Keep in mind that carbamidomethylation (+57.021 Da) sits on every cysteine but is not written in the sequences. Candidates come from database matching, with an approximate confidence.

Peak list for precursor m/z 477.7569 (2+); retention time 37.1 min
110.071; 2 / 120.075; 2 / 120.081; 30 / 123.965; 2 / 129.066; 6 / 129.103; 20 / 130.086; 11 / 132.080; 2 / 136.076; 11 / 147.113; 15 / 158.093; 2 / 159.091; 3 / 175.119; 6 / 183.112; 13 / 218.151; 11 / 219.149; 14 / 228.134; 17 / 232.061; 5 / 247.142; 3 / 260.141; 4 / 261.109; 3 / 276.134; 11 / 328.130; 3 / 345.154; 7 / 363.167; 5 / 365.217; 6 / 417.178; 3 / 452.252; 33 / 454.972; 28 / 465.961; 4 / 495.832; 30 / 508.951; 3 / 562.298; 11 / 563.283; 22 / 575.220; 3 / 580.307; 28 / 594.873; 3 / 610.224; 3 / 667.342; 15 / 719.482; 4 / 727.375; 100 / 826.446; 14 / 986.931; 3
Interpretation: GAVFQSFAK
Confidence in the match: 0.99
Molecular formula: C45H67N11O12; Monoisotopic mass: 953.4971 Da; Precursor error: +2.3 ppm; Matched intensity: 70%; Bond coverage: 7 of 8; Protein's organism: Homo sapiens; Precursor neutral mass: 953.499 Da
Ions assigned: 120.081 (F immonium); 129.066 (b2); 129.103 (y1-H2O); 130.086 (y1-NH3); 147.113 (y1); 218.151 (y2); 219.149 (int VF-CO); 228.134 (b3); 247.142 (int VF); 276.134 (int FQ); 345.154 (int FQS-H2O); 363.167 (int FQS); 365.217 (y3); 452.252 (y4); 562.298 (y5-H2O); 563.283 (y5-NH3); 580.307 (y5); 727.375 (y6); 826.446 (y7)

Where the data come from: The sample derives from Homo sapiens. How were the ions fragmented? By HCD.